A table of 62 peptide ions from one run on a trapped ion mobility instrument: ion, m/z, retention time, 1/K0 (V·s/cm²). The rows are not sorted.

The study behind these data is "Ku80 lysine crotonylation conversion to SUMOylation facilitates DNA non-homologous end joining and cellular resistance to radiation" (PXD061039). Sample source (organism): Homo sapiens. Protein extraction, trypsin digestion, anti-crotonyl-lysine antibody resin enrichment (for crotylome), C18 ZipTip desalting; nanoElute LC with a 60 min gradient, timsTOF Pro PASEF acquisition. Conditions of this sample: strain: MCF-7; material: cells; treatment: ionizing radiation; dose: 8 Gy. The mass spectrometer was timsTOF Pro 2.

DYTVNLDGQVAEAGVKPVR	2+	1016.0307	39.1	1.247
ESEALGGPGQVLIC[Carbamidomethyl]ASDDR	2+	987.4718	45.0	1.166
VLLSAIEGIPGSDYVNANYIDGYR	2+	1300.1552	76.9	1.331
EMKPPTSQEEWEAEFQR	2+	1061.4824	37.5	1.200
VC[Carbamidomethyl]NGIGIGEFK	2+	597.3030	31.6	0.938
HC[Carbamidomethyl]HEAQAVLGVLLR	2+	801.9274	37.8	1.073
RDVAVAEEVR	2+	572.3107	7.2	0.907
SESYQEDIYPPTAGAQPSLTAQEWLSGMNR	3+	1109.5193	73.0	1.082
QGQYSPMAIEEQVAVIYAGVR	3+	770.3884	79.2	1.025
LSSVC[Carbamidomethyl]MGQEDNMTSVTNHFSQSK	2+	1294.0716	35.3	1.318
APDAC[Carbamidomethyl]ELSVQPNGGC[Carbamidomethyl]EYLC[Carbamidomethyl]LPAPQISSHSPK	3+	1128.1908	55.0	1.082
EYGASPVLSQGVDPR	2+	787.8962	29.2	1.034
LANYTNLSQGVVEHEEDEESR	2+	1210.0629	31.8	1.301
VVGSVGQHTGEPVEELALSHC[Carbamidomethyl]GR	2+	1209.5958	27.6	1.266
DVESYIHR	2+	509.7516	14.0	0.843
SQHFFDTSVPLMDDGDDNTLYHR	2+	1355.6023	53.2	1.339
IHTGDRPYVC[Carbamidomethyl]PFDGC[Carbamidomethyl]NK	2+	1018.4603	17.0	1.168
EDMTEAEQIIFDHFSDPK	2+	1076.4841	70.1	1.238
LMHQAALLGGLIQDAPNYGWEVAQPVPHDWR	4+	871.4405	75.7	1.028
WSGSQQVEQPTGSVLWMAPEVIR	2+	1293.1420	73.5	1.322
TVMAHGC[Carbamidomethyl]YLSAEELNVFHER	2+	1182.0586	44.0	1.301
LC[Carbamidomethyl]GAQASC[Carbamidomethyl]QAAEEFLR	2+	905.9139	41.5	1.098
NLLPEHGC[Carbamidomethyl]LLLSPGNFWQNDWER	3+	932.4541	77.1	0.994
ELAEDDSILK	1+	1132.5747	26.7	1.225
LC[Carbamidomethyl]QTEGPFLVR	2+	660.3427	32.7	0.971
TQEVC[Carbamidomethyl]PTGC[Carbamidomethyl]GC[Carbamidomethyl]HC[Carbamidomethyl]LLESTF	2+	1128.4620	45.2	1.234
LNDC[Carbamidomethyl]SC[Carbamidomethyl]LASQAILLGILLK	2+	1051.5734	85.3	1.232
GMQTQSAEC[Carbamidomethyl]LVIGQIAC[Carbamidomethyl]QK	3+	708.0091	49.6	0.973
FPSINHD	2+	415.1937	15.0	0.774
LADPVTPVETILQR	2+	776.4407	60.3	1.033
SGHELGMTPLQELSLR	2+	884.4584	49.4	1.123
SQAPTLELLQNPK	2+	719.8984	39.9	1.042
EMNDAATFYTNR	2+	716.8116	23.0	0.991
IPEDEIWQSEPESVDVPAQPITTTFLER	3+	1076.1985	77.9	1.071
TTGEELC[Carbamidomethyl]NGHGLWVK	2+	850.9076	25.6	1.116
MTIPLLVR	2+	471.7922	54.8	0.828
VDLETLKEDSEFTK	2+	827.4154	37.9	1.122
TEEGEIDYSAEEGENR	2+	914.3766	16.0	1.067
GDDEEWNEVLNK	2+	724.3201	35.0	0.963
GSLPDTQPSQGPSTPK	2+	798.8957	12.4	1.002
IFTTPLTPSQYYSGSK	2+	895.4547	46.2	1.104
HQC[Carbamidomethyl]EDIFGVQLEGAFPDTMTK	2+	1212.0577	66.1	1.310
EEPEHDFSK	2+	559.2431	4.1	0.874
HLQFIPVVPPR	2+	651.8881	41.4	0.987
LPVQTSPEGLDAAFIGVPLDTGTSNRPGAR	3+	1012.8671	67.0	1.217
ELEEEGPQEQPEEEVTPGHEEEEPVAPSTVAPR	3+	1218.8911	35.7	1.077
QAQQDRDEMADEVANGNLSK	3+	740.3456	16.7	0.901
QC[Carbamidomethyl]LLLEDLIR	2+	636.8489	68.0	0.959
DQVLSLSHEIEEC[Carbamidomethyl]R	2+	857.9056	35.8	1.128
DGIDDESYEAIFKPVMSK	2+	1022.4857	61.3	1.203
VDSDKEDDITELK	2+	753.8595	14.4	1.033
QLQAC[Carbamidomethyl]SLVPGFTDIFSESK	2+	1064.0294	78.2	1.238
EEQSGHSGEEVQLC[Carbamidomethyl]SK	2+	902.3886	6.6	1.096
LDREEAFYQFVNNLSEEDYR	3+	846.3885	68.4	0.970
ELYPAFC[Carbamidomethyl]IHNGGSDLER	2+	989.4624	40.3	1.162
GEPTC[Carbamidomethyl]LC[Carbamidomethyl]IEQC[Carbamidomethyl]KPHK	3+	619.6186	10.1	0.870
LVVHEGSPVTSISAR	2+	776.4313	21.5	1.054
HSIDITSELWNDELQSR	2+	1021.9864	54.5	1.191
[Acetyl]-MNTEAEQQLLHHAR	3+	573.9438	31.2	0.852
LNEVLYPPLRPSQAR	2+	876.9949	33.5	1.154
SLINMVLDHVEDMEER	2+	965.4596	77.9	1.203
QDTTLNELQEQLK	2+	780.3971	40.6	1.053